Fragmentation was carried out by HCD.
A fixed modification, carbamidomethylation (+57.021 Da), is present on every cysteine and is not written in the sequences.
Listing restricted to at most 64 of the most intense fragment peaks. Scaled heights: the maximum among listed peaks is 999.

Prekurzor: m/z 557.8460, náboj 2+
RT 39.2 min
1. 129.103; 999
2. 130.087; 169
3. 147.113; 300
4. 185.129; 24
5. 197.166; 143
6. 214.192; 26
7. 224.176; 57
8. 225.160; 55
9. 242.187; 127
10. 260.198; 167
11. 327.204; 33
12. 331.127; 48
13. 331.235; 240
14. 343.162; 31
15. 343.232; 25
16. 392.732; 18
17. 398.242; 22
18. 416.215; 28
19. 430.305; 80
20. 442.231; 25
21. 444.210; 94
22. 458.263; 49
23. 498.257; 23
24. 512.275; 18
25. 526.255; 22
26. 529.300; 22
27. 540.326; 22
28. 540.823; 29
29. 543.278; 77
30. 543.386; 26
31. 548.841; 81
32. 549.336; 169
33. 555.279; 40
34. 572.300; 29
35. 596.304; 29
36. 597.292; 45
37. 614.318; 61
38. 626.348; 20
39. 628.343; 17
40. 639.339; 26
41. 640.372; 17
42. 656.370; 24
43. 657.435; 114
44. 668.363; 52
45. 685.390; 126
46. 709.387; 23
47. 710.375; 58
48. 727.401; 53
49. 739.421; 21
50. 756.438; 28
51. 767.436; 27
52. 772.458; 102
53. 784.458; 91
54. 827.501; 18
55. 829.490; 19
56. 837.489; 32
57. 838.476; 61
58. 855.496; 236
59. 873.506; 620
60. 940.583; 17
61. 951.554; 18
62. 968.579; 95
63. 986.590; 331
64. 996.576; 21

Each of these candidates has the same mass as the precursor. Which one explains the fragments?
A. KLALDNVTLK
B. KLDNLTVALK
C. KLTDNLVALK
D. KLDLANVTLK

Answer: C
How many b and y ions does each candidate match? 7 for A, 12 for B, 18 for C and 7 for D.

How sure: 0.99
Assigned peaks:
* 129.10 = y1-H2O
* 873.51 = y8
* 986.59 = y9
* 147.11 = y1
* 331.24 = y3
* 855.50 = b8
* 549.34 = prec-NH3++
* 130.09 = y1-NH3
* 260.20 = y2
* 242.19 = b2
* 685.39 = b6
* 657.44 = y6
* 772.46 = y7
* 968.58 = b9
* 444.21 = int. LTDN
* 784.46 = b7
* 548.84 = prec-H2O++
* 430.31 = y4
* 838.48 = b8-NH3
* 224.18 = b2-H2O
* 225.16 = b2-NH3
* 668.36 = b6-NH3
* 458.26 = b4
* 331.13 = int. TDN
* 555.28 = b5-NH3
* 327.20 = int. NLV
* 837.49 = b8-H2O
* 343.16 = int. DNL
* 572.30 = b5
* 767.44 = b7-NH3
* 543.39 = y5
* 214.19 = a2
* 442.23 = int. DNLV
* 343.23 = b3
* 185.13 = int. AL
* 398.24 = int. NLVA
* 392.73 = b7++
* 827.50 = a8
* 951.55 = b9-NH3
* 940.58 = a9